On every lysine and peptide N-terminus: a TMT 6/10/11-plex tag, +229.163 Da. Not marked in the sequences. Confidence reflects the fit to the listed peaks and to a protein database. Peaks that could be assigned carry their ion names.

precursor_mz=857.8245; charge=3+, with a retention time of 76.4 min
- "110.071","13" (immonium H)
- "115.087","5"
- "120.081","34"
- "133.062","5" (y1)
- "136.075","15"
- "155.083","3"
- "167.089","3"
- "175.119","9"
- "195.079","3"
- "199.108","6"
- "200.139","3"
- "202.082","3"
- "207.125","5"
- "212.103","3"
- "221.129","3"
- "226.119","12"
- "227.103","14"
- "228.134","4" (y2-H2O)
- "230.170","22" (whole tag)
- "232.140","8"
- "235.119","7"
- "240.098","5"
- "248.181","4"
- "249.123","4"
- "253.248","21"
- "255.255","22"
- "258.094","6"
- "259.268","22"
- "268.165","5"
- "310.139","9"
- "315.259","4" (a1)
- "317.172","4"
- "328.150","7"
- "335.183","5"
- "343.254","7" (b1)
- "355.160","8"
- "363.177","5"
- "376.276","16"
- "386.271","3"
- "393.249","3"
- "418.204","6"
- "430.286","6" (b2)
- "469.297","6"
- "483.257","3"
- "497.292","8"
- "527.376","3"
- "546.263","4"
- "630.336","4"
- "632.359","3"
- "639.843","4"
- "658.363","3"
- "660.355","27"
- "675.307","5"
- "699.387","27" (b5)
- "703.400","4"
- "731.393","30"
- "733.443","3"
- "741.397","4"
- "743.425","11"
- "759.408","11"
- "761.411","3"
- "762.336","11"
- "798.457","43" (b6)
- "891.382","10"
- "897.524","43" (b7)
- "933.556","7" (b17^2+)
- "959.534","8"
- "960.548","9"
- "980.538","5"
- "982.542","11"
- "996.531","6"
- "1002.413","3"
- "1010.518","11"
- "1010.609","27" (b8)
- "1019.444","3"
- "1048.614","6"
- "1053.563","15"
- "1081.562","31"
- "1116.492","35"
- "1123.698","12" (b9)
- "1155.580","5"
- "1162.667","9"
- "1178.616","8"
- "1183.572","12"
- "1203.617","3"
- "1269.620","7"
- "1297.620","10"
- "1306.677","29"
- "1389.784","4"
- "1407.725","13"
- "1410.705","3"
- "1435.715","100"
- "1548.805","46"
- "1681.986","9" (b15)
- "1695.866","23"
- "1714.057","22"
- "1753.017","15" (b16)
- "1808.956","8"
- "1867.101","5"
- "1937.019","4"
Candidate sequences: {"LSPGDVVIIPAGHPVAITASSNLN": 0.90}
Calculated mass: 2570.4271 Da | Bonds covered: 11 of 23 | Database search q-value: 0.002 | Neutral mass: 2570.452 Da | Peptide ends: one end was not made by the enzyme

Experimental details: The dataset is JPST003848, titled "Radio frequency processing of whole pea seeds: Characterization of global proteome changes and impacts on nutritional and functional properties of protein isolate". Organism of origin: Lathyrus oleraceus subsp. oleraceus. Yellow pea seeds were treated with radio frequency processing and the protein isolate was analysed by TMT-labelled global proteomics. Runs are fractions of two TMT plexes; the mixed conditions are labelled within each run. Recorded for this sample: material: seed protein isolate. The digestion used trypsin. Instrument: Q Exactive.